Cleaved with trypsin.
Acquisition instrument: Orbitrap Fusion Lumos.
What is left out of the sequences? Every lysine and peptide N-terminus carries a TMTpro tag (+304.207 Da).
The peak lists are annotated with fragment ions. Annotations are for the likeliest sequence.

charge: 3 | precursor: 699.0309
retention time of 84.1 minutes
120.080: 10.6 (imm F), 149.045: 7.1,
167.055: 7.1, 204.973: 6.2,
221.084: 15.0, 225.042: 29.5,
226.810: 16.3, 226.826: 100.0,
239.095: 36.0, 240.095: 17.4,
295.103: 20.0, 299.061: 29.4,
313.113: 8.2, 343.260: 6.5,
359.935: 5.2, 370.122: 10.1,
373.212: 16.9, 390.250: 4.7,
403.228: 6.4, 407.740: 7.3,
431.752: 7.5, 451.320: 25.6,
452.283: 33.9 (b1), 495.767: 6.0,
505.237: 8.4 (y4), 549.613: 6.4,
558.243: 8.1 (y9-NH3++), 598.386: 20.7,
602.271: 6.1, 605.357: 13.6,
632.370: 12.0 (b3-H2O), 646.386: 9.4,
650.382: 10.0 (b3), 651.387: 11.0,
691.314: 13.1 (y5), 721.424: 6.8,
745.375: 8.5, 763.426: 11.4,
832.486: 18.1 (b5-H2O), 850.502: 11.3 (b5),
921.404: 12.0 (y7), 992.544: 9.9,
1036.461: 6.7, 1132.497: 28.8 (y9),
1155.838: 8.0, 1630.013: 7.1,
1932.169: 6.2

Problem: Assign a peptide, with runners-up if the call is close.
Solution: FPTLSLPNTEWNSER
Confidence in the match: confident

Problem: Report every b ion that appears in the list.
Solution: b1, b3 and b5.

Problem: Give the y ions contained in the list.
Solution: y4, y5, y7 and y9.

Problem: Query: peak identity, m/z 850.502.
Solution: The ion observed at m/z 850.502 is b5. It represents the first 5 residues (FPTLS), charge 1+.

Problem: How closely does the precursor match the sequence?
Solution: The mass error is +0.1 ppm, as the calculated m/z is 699.0308.